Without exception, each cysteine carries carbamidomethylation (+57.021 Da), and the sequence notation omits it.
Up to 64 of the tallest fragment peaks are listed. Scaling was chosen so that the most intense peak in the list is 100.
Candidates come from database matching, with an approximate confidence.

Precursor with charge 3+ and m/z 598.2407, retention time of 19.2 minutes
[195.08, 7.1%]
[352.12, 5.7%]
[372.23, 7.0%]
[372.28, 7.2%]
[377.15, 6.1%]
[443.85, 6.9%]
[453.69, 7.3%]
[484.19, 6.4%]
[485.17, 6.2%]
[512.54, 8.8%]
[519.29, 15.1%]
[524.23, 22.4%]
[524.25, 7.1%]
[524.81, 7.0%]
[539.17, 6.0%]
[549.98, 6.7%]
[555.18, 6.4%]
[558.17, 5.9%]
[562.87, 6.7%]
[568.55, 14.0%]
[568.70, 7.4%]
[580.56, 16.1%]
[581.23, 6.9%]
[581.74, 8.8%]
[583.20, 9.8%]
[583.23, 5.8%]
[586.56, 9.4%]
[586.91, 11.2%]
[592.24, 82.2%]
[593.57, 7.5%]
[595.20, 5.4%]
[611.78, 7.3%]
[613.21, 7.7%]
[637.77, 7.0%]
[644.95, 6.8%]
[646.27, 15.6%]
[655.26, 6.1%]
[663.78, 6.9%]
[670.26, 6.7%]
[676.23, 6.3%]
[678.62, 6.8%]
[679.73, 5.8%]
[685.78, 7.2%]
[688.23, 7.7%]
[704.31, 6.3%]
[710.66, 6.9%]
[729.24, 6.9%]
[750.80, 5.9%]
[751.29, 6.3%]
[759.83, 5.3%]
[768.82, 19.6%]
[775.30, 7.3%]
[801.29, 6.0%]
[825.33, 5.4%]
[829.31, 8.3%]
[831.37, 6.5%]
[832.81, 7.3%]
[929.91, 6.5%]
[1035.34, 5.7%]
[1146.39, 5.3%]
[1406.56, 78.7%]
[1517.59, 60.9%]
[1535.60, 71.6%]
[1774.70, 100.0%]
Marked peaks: 372.23 y3+, 519.29 y4+, 524.23 y7++, 581.74 y8++, 646.27 y9++, 1406.56 y10+, 1535.60 y11+, 832.81 y12++, 637.77 y9-NH3++, 1517.59 y11-H2O+, 613.21 b5-H2O+, 592.24 precursor-H2O+++
Proposed sequence: QEEDEDY(+79.97)REFPQK (confidence 99%)
PTMs: phosphorylation on Y7
Elemental formula: C73H106N19O32P
Precursor error: +0.8 ppm
Intensity explained: 45%
Source protein: Zinc finger protein 512 (ZNF512, Q96ME7)
Protein positions: 107-119
Taxon: Homo sapiens
Measured neutral mass: 1791.700 Da
Residues the ladder does not order: Y7-E9, P11-K13

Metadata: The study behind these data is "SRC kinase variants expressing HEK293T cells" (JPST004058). Organism(s): Homo sapiens. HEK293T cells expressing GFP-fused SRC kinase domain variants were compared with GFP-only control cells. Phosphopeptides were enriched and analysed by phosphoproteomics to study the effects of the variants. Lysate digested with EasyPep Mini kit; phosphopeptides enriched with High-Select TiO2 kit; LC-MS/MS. The sample: strain: HEK293T; material: cell lysate; extract: TiO2 phosphopeptide enrichment. Cleavage enzyme: trypsin.